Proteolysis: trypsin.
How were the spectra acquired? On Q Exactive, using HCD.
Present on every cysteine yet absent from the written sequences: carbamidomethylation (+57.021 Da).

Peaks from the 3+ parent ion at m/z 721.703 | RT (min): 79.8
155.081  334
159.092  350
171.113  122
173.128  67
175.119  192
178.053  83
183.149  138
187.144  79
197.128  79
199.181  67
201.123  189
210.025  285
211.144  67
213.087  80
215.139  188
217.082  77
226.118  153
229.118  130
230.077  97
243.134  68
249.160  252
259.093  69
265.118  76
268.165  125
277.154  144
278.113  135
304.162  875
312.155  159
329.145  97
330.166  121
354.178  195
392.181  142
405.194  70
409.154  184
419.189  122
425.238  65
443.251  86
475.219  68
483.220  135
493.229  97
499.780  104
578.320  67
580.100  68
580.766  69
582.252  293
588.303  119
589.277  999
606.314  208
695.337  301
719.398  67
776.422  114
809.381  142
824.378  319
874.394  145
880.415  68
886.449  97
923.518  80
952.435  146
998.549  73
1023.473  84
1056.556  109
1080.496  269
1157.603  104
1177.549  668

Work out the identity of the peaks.
175.119 y1, 304.162 y2, 419.189 y3, 582.252 y4, 695.337 y5, 824.378 y6, 952.435 y7, 1023.473 y8, 1080.496 y9, 1177.549 y10, 589.277 y10(2+), 277.154 b2, 392.181 b3, 493.229 b4, 606.314 b5, 719.398 b6, 776.422 b7, 580.766 y10-NH3(2+), 475.219 b4-H2O, 588.303 b5-H2O, 249.160 a2, 578.320 a5, 155.081 internal GP, 171.113 internal IG, 183.149 internal PL-CO, 187.144 internal TL-CO, 197.128 internal TL-H2O, 201.123 internal LD-CO, 211.144 internal PL, 215.139 internal TL, 217.082 internal DT, 226.118 internal PGA, 229.118 internal LD, 243.134 internal EI, 268.165 internal IGP, 312.155 internal LDT-H2O, 329.145 internal AQE, 330.166 internal LDT, 354.178 internal PGAQ, 443.251 internal LDTL, 483.220 internal PGAQE

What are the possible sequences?
YLDTLIGPLPGAQEIYDER
How sure: 99%

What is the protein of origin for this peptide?
Peptidase S9 prolyl oligopeptidase catalytic domain-containing protein (PLOB_00029391, A0ABN8NVU3), residues 548 to 566.